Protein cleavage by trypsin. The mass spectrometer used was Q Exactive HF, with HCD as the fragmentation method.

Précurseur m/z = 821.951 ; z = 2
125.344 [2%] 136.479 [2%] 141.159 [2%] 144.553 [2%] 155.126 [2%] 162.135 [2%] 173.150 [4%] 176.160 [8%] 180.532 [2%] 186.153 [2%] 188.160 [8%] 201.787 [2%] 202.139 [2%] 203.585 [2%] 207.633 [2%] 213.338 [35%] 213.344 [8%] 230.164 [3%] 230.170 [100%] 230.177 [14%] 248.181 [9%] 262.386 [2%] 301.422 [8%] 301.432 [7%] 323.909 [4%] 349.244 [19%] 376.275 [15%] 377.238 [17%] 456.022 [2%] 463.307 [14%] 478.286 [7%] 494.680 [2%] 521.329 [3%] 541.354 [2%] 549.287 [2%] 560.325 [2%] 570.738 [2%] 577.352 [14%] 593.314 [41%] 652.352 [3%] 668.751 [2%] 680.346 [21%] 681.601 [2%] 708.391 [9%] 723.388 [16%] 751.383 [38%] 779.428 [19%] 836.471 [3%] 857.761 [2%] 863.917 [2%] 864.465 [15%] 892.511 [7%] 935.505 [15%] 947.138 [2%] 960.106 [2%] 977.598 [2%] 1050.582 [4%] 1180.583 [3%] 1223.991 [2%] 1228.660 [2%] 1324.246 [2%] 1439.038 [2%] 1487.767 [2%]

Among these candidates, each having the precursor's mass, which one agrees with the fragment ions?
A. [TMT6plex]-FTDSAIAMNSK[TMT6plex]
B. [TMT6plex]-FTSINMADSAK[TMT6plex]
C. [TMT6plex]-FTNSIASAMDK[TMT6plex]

A fits best.

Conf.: 0.99
Annotation: 230.170 -> tag ion; 593.314 -> b3+; 751.383 -> b5+; 680.346 -> b4+; 349.244 -> a1+; 779.428 -> y5+; 377.238 -> b1+; 723.388 -> a5+; 864.465 -> b6+; 935.505 -> b7+; 376.275 -> y1+; 463.307 -> y2+; 577.352 -> y3+; 708.391 -> y4+; 892.511 -> y6+; 478.286 -> b2+; 1050.582 -> y8+; 1180.583 -> b9+; 836.471 -> a6+; 652.352 -> a4+; 560.325 -> y3-NH3+